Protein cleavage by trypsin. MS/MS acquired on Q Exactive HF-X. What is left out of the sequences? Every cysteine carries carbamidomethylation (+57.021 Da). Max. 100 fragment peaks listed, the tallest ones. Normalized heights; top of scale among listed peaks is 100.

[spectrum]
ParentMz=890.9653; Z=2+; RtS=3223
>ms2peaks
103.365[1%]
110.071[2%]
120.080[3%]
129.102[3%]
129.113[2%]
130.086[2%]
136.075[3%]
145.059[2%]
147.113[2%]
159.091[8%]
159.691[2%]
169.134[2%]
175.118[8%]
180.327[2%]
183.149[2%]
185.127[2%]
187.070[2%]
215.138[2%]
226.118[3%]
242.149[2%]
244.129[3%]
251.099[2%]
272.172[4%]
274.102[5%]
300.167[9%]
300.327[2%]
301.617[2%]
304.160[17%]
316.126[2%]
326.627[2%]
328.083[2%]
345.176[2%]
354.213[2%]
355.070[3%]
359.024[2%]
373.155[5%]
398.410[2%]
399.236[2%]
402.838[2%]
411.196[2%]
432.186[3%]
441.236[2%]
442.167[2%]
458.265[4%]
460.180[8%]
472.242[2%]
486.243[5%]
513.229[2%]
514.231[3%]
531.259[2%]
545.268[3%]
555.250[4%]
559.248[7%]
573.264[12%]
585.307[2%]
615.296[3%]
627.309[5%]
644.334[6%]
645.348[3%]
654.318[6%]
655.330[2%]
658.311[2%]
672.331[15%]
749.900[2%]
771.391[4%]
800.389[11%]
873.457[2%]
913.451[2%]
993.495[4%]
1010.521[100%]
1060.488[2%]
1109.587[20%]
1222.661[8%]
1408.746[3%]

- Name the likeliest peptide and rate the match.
  #1 VSGEWLVPLPNGLDER [high]

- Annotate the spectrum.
  y1 175.118, y2 304.160, y7 800.389, y9 1010.521, y10 1109.587, y11 1222.661, y12 1408.746, b3 244.129, b5 559.248, b6 672.331, y9-NH3 993.495, b3-H2O 226.118, b6-H2O 654.318, a6 644.334, internal SG 145.059, internal GE 187.070, internal WL-CO 272.172, internal SGE 274.102, internal WL 300.167, internal EW 316.126, internal WLV 399.236, internal SGEW 460.180, imm(R) 129.113, imm(W) 159.091

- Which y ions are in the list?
  y1, y2, y7, y9, y10, y11 and y12.

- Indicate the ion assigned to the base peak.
  Peak m/z 1010.521 -> y9: the last 9 residues (PLPNGLDER), charge 1+.